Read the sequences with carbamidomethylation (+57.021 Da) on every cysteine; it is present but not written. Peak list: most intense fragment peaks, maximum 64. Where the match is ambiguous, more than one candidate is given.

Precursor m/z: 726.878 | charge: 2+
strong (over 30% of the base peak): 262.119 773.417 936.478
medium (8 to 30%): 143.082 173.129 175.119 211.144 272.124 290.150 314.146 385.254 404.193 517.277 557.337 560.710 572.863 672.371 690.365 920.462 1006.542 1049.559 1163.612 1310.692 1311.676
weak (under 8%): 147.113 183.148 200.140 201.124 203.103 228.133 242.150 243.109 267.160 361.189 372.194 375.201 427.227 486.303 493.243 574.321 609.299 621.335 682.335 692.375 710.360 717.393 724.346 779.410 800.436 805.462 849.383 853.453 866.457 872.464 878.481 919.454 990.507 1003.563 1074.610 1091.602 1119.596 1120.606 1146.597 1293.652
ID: [Carbamyl]-VFNIYTDATPLR (confidence 99%)
Modified residues: carbamylation on the N-terminus
Elemental formula: C66H101N17O20
Monoisotopic mass: 1451.7409 Da
Intensity explained: 60%
Backbone bonds with an ion: 10 of 11
Protein match: ATP-dependent RNA helicase DDX51 (DDX51, Q8N8A6)
Organism: Homo sapiens
Ions assigned: b1+ (143.082) | y1+ (175.119) | internal-PL-CO (183.148) | internal-NI-CO (200.140) | internal-PL (211.144) | internal-NI (228.133) | internal-FN (262.119) | b2+ (290.150) | internal-FNI (375.201) | y3+ (385.254) | b3+ (404.193) | y4+ (486.303) | b4+ (517.277) | y5+ (557.337) | y6+ (672.371) | y7+ (773.417) | y8-NH3+ (919.454) | y8+ (936.478) | y9+ (1049.559) | y10+ (1163.612) | y11-NH3+ (1293.652)

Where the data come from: The sample was taken from Homo sapiens. The sample: strain: NB4; material: cells; medium: RPMI-1640; method: label-free nanoLC-MS/MS, Q Exactive, Top10 HCD. The peptides come from proteins digested with trypsin. Acquired with HCD fragmentation.